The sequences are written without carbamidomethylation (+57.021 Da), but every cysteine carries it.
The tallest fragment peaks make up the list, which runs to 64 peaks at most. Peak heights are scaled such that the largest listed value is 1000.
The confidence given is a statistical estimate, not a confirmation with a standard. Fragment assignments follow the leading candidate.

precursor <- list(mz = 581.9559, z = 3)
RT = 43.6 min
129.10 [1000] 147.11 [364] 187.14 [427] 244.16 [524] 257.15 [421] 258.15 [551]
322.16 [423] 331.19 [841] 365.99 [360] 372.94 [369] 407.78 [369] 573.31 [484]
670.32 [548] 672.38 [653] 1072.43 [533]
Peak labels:
147.11 y1
244.16 y2
331.19 y3
573.31 y5
672.38 y6
258.15 b2
670.32 b5
129.10 y1-H2O
Match: TRWPESGEEVEISPK
How sure: highly likely, 90%
Alternative assignments: n/a
Elemental formula: C76H118N20O27
Error: -0.9 ppm
Intensity explained: 63%
Observed mass: 1742.846 Da
Residues whose order the peaks leave open: T1-R2, W3-E5, S6-E9, E11-I12

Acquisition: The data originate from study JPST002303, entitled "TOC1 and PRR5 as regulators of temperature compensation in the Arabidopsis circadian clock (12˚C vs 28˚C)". Origin (species): Arabidopsis thaliana. Protease: trypsin. Instrument: Orbitrap Exploris 480; fragmentation: HCD.